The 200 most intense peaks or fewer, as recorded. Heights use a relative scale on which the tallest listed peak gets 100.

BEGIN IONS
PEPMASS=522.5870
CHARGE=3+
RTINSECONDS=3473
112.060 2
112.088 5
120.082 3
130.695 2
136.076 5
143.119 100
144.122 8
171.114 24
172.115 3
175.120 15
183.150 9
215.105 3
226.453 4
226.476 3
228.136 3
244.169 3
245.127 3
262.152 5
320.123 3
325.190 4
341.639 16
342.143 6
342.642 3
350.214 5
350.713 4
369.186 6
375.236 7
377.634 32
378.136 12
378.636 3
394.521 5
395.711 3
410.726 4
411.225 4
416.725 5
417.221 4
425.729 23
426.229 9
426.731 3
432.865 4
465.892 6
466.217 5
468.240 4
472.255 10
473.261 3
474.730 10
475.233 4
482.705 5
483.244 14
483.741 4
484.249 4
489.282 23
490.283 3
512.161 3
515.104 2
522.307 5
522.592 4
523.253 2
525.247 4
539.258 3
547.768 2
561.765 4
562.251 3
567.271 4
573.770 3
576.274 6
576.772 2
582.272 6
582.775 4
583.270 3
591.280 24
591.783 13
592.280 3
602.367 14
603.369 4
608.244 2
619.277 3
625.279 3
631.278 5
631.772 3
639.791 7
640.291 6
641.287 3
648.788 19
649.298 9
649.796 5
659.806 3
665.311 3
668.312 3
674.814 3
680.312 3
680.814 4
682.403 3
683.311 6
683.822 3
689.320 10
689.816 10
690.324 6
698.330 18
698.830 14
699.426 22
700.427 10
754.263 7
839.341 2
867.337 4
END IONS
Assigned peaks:
| m/z | ion |
|---|---|
| 175.120 | y1 |
| 375.236 | y3 |
| 489.282 | y4 |
| 602.367 | y5 |
| 699.426 | y6 |
| 350.214 | y6++ |
| 754.263 | b6 |
| 867.337 | b7 |
| 472.255 | y4-NH3 |
| 682.403 | y6-NH3 |
| 522.592 | prec+++ |
| 112.088 | immonium R-NH3 |
| 350.713 | y6++ isotope |
| 473.261 | y4-NH3 isotope |
| 490.283 | y4 isotope |
| 603.369 | y5 isotope |
| 700.427 | y6 isotope |
Putative IDs:
1. WMM(+15.99)SSDLPLNSLR, probability 70%
2. WM(+15.99)MSSDLPLNSLR, probability 30%
Species: Triticum aestivum
Neutral mass: 1564.739 Da

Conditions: Digested with trypsin. MS2 fragmentation method: HCD.